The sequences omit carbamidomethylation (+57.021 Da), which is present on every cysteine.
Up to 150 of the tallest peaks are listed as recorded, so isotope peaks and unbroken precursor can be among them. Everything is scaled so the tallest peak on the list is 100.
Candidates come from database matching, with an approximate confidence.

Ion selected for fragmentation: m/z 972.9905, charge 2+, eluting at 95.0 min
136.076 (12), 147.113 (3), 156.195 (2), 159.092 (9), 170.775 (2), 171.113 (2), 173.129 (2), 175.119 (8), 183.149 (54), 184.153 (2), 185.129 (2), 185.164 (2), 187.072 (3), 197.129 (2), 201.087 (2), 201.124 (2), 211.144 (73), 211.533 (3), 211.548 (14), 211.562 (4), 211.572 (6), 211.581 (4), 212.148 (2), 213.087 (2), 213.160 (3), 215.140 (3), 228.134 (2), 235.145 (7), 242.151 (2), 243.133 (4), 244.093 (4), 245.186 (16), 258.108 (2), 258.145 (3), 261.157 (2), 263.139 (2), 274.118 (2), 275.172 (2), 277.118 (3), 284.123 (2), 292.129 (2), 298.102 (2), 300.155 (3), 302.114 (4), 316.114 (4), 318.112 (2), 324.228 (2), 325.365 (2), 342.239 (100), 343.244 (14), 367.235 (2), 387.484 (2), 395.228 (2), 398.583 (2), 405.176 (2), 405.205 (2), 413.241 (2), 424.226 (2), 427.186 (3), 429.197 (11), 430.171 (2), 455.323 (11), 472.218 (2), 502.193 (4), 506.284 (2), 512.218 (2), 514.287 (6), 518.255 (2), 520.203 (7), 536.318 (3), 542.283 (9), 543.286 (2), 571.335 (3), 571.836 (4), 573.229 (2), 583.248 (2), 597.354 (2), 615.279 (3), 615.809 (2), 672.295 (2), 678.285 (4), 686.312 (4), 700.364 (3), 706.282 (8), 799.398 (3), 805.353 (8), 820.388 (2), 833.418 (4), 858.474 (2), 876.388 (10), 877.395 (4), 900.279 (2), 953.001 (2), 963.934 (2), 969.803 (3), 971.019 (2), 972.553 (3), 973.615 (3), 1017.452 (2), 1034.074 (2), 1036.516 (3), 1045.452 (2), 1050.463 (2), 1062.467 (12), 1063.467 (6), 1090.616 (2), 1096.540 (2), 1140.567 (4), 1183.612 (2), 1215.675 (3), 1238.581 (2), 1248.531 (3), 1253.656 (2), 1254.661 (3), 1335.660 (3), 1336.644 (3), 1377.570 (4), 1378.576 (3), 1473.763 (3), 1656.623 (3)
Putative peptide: FEQDWVAWGEELLPLL (prob. 99%)
PTMs: none
Molecular formula: C94H133N19O26
Theoretical neutral mass: 1943.9669 Da
Mass error: -0.2 ppm
Share of listed intensity explained: 39%
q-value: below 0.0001
Protein's organism: Cupriavidus necator
Precursor neutral mass: 1943.966 Da
Order taken from the database: F1-E2, G9-E10
Fragment assignments: 342.239 is y3 | 245.186 is y2 | 343.244 is y3 isotope | 1062.467 is b8 | 429.197 is int. GEEL | 455.323 is y4 | 876.388 is b7 | 159.092 is immonium W | 805.353 is b6 | 706.282 is b5 | 520.203 is b4 | 1063.467 is b8 isotope | 678.285 is a5 | 1377.570 is b11 | 502.193 is b4-H2O | 316.114 is int. GEE | 877.395 is b7 isotope | 277.118 is b2 | 1378.576 is b11 isotope | 1248.531 is b10 | 472.218 is int. DWVA | 405.176 is b3 | 430.171 is int. QDW | 324.228 is y3-H2O | 298.102 is int. GEE-H2O

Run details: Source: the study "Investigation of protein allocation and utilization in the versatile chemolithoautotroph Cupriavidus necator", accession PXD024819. Origin (species): Cupriavidus necator H16. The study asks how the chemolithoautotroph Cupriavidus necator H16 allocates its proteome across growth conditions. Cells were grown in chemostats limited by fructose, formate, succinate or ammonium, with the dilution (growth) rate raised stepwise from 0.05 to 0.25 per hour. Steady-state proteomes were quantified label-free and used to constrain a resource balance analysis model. Recorded for this sample: strain: H16 (DSM 428); genome: GCA_000009285.2; material: whole cells; setting: chemostat steady state; medium: minimal medium, ammonium limitation (fructose carbon source); dilution rate: 0.20 per hour. The proteins were cleaved with trypsin. MS2 spectra: HCD, acquired on Q Exactive HF.